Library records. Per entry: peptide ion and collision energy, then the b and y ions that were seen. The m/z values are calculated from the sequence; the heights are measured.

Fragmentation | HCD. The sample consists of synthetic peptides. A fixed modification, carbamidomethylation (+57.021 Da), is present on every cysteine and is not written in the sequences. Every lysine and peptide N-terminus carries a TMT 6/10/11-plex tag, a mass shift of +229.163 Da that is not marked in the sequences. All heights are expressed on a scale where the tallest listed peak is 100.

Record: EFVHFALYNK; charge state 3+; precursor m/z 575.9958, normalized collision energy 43
605.350=100 [b3] 371.708=64 [b4^2] 506.281=52 [b2] 490.319=26 [y2]
653.382=24 [y3] 376.276=17 [y1] 359.213=16 [b1] 742.409=14 [b4]
445.242=11 [b5^2] 766.466=10 [y4] 480.761=8 [b6^2] 837.503=7 [y5]
984.572=2 [y6] 889.477=1 [b5]

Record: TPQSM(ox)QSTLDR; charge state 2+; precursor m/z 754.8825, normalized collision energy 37
331.218=100 [b1] 175.119=72 [y1] 1178.547=20 [y10] 556.329=10 [b3]
643.361=9 [b4] 589.777=7 [y10^2] 719.368=7 [y6] 403.230=6 [y3]
591.310=6 [y5] 504.278=5 [y4] 953.436=5 [y8] 1334.646=5 [b10]
290.146=3 [y2] 790.397=3 [b5] 918.455=3 [b6] 1005.487=2 [b7]
1106.535=2 [b8] 1081.494=1 [y9]

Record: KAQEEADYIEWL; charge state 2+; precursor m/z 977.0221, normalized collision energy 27
818.435=100 [b10^2] 753.914=36 [b9^2] 697.372=26 [b8^2] 615.840=23 [b7^2]
911.475=23 [b11^2] 318.181=8 [y2] 1230.673=3 [b7] 1506.820=3 [b9]
1635.863=3 [b10] 447.224=2 [y3] 558.327=2 [b6^2] 1393.736=2 [b8]
132.102=1 [y1] 587.428=1 [b1] 915.566=1 [b4] 1044.609=1 [b5]
1115.646=1 [b6]

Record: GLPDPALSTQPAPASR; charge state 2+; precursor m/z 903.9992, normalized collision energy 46
287.192=100 [b1] 612.355=36 [b4] 400.276=33 [b2] 175.119=17 [y1]
598.331=16 [y6] 430.241=14 [y4] 1195.643=13 [y12] 780.445=7 [b6]
262.151=4 [y2] 414.222=3 [y8^2] 914.469=3 [y9] 501.278=2 [y5]
726.389=2 [y7] 827.437=2 [y8] 333.188=1 [y3] 497.328=1 [b3]
893.529=1 [b7] 1027.553=1 [y10] 1098.590=1 [y11]